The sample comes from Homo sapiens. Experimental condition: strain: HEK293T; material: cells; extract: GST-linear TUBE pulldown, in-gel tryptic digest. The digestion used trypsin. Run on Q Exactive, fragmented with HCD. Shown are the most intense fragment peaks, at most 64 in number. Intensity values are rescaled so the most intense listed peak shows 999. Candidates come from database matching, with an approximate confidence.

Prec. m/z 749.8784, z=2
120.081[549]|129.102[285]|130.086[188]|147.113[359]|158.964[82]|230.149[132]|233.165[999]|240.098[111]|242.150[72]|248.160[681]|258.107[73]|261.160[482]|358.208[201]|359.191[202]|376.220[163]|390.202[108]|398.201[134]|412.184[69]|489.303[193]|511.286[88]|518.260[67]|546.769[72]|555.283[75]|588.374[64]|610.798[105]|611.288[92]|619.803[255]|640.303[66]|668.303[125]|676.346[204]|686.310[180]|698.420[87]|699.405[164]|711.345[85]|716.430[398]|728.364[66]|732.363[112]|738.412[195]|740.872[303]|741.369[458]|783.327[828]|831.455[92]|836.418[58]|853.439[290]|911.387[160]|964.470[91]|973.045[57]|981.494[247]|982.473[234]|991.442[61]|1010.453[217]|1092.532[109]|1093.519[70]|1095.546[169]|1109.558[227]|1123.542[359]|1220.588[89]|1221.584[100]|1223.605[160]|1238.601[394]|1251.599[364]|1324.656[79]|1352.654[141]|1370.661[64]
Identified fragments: [(147.113, "y1"), (390.202, "y3"), (1238.601, "y9"), (619.803, "y9 2+"), (676.346, "y10 2+"), (261.160, "b2"), (738.412, "b5"), (1109.558, "b8"), (555.283, "b8 2+"), (1223.605, "b9"), (1352.654, "b10"), (129.102, "y1-H2O"), (130.086, "y1-NH3"), (1220.588, "y9-H2O"), (1221.584, "y9-NH3"), (610.798, "y9-H2O 2+"), (611.288, "y9-NH3 2+"), (1092.532, "b8-NH3"), (546.769, "b8-NH3 2+"), (668.303, "b10-NH3 2+"), (233.165, "a2"), (1324.656, "a10"), (740.872, "prec-H2O 2+"), (741.369, "prec-NH3 2+"), (120.081, "immonium F")]
Putative peptide: FIKWYNAWNEK (prob. 98%)
Modified residues: none
Formula: C74H99N17O17
Calculated monoisotopic mass: 1497.7405 Da
Precursor mass error: +1.2 ppm
Backbone bonds with an ion: 6 of 10
Protein: C-X-C motif chemokine 14 (CXCL14, O95715)